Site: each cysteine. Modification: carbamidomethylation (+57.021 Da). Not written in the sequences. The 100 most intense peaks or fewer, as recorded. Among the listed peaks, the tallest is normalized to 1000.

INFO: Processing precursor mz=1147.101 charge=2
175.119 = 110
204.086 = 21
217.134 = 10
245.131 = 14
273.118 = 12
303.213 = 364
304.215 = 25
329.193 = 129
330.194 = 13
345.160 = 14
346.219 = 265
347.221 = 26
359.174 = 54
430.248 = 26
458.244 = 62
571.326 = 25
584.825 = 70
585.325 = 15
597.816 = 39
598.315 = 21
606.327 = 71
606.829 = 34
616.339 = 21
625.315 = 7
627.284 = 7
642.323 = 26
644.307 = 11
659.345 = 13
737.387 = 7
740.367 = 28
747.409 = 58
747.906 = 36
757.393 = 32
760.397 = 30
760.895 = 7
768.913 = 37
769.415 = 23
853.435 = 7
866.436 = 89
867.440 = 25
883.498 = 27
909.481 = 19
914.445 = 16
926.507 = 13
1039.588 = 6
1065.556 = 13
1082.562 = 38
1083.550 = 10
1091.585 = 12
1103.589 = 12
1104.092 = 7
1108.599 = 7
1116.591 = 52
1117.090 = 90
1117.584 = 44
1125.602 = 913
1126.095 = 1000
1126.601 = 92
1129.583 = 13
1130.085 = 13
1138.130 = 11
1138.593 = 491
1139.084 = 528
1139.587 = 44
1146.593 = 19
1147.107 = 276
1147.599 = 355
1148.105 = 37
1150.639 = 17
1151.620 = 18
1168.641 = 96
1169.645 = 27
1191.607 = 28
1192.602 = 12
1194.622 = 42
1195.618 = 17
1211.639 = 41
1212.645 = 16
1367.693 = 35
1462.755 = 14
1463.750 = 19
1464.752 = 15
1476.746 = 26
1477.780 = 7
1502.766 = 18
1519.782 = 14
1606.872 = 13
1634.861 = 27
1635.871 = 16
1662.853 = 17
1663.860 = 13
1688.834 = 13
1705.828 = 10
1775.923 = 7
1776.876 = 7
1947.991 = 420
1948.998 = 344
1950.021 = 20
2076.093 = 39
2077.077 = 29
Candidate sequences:
1. IMNVIGEPIDERGPIPTDK[Carbamyl]R (90%)
Mods: carbamylation on K19
Explained intensity: 52%
Cleavages seen: 10 of 19
Protein: ATP synthase subunit beta (DPMN_063231, A0A9D4HJY7)
Location: 139-158
Taxon: Dreissena polymorpha
Measured neutral mass: 2292.187 Da
Order taken from the database: I1-M2, G6-E7, P8-D10, E11-R12, G13-I15, P16-D18
Assigned peaks: y1 175.119, y2 346.219, y5 659.345, y8 926.507, y10 1211.639, y10²⁺ 606.327, y13²⁺ 768.913, b2 245.131, b3 359.174, b4 458.244, b5 571.326, b7 757.393, b10 1082.562, b12 1367.693, b15 1634.861, b18 1947.991, y2-NH3 329.193, y5-NH3 642.323, y8-NH3 909.481, y10-NH3 1194.622, y10-NH3²⁺ 597.816, y13-NH3 1519.782, y13-NH3²⁺ 760.397, y15-NH3 1705.828, y15-NH3²⁺ 853.435, b7-NH3 740.367, a2 217.134, a4 430.248, parent-NH3²⁺ 1138.593, parent²⁺ 1147.107, int MNV 345.160, y2-NH3 M+1 330.194, y2 M+1 347.221, y10-NH3²⁺ M+1 598.315, y10²⁺ M+1 606.829, y13-NH3²⁺ M+1 760.895, y13²⁺ M+1 769.415, parent-NH3²⁺ M+1 1139.084, parent-NH3²⁺ M+2 1139.587, parent²⁺ M+1 1147.599, parent²⁺ M+2 1148.105, y10-NH3 M+1 1195.618, y10 M+1 1212.645, b15 M+1 1635.871, b18 M+1 1948.998

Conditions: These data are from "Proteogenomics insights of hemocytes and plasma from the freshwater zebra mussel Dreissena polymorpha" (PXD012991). The sample material stems from Dreissena polymorpha. The peptides come from proteins digested with trypsin. Measurements were performed with Q Exactive as the instrument.